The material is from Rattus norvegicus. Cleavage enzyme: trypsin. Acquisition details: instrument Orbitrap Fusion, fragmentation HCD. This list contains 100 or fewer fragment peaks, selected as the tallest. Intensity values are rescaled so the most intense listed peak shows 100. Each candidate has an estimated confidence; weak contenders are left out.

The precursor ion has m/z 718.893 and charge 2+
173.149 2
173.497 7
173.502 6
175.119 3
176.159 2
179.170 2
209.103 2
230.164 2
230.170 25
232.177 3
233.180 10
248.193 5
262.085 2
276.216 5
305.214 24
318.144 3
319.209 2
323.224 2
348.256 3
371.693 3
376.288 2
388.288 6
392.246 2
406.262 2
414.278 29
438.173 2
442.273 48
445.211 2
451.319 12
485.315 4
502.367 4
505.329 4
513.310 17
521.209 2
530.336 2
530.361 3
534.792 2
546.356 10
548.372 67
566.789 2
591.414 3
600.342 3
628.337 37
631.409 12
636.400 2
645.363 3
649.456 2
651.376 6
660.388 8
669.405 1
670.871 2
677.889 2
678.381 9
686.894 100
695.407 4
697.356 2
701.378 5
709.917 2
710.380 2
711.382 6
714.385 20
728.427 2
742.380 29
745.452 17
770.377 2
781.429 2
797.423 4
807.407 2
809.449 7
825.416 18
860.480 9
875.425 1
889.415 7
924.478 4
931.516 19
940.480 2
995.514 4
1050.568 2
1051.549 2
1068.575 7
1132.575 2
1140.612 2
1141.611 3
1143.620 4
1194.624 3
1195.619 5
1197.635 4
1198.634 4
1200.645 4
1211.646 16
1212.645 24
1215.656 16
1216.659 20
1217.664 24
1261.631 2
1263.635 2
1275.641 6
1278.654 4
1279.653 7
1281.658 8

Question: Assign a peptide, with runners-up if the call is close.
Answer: [TMTpro]-HADNM[Oxidation]PK[TMTpro] 0.99

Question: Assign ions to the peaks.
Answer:
y1	451.319
y2	548.372
y3	695.407
y4	809.449
y5	924.478
y6	995.514
b1	442.273
b2	513.310
b3	628.337
b4	742.380
b4²⁺	371.693
b5	889.415
b5²⁺	445.211
y2-H2O	530.361
y3-CH4SO	631.409
y3-NH3	678.381
y4-CH4SO	745.452
y5-CH4SO	860.480
y6-CH4SO	931.516
b5-CH4SO	825.416
a1	414.278
a2	485.315
a3	600.342
a4	714.385
prec-CH4SO²⁺	686.894
prec-NH3²⁺	710.380
cleaved tag	305.214

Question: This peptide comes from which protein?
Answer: Nck-associated protein 1 (Nckap1, P55161), residues 388 to 394.

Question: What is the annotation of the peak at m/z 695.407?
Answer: It is y3 at m/z 695.407: the last 3 residues (MPK), charge 1+.

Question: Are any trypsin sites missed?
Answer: Missed sites: 0.